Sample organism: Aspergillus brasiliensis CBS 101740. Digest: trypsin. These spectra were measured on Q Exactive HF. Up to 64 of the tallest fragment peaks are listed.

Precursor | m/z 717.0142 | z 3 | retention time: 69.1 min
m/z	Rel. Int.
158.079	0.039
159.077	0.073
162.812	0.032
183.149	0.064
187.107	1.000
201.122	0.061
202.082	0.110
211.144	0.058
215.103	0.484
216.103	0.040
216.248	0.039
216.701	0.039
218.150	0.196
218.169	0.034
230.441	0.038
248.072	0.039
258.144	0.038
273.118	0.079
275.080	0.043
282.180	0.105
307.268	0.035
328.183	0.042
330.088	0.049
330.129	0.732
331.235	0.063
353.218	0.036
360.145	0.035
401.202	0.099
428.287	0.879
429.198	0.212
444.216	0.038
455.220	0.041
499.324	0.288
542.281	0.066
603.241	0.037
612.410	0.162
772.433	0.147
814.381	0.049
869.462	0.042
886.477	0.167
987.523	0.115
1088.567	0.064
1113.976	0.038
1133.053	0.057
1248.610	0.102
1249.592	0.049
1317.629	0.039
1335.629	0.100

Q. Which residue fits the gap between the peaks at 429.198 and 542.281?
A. The step is 113.083; leucine or isoleucine (L/I) has residue mass 113.084 and matches it.

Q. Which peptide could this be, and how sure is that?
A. DVDVLSNASC(+57.02)TTNC(+57.02)LAPLAK (confident, 99%)

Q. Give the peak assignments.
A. y2 at 218.15 | y3 at 331.24 | y4 at 428.29 | y5 at 499.32 | y6 at 612.41 | y7 at 772.43 | y8 at 886.48 | y9 at 987.52 | y10 at 1088.57 | y11 at 1248.61 | y12 at 1335.63 | b2 at 215.10 | b3 at 330.13 | b4 at 429.20 | b5 at 542.28 | b8 at 814.38 | y2-NH3 at 201.12 | y8-NH3 at 869.46 | y12-H2O at 1317.63 | a2 at 187.11 | a4 at 401.20 | internal-AS at 159.08 | internal-PL-CO at 183.15 | internal-SN at 202.08 | internal-PL at 211.14 | internal-SNA at 273.12 | internal-NC(+57.02) at 275.08 | internal-LAP at 282.18 | internal-APLA at 353.22